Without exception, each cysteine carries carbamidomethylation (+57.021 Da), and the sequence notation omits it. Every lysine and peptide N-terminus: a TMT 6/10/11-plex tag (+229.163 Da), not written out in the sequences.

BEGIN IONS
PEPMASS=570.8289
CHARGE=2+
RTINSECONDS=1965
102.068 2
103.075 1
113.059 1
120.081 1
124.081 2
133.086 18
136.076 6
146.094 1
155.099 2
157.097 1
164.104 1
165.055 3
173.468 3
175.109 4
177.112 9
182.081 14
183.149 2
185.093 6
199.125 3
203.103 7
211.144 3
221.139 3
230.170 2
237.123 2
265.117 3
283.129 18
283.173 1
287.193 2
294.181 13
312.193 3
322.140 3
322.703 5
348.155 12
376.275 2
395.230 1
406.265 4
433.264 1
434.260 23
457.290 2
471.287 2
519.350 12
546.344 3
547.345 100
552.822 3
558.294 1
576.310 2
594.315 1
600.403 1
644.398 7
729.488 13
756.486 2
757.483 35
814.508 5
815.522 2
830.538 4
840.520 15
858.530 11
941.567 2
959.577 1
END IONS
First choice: GFIPLTTY [secure, 99%]
PTMs: only the fixed ones
Molecular formula: C53[13C]4H86N9[15N]O14
Monoisotopic mass: 1139.6430 Da
Mass error: +0.3 ppm
Backbone bonds with an ion: 7 of 7
Source protein: Ribosomal protein L21 (CHLRE_06g278135v5, A0A2K3DNY1)
Location: 23-30
Taxon: Chlamydomonas reinhardtii
Peptide ends: one end was not made by the enzyme
Marked peaks:
b3	547.345
b5	757.483
b2	434.260
y2	283.129
b6-H2O	840.520
y1	182.081
a5	729.488
internal PLT-H2O	294.181
a3	519.350
b6	858.530
internal TT	203.103
b4	644.398
internal TT-H2O	185.093
immonium Y	136.076
a2	406.265
a6	830.538
internal TT-CO	175.109
y2-H2O	265.117
internal IP	211.144
internal PLT	312.193
internal IP-CO	183.149
b7-H2O	941.567
intact tag	230.170
b1	287.193
b7	959.577
immonium F	120.081
y5	594.315

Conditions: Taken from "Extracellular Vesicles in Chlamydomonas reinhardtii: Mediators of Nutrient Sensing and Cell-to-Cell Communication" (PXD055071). Sampled organism(s): Chlamydomonas reinhardtii. Recorded for this sample: material: extracellular vesicles from culture medium. Protease: trypsin. Measured on Orbitrap Fusion (HCD).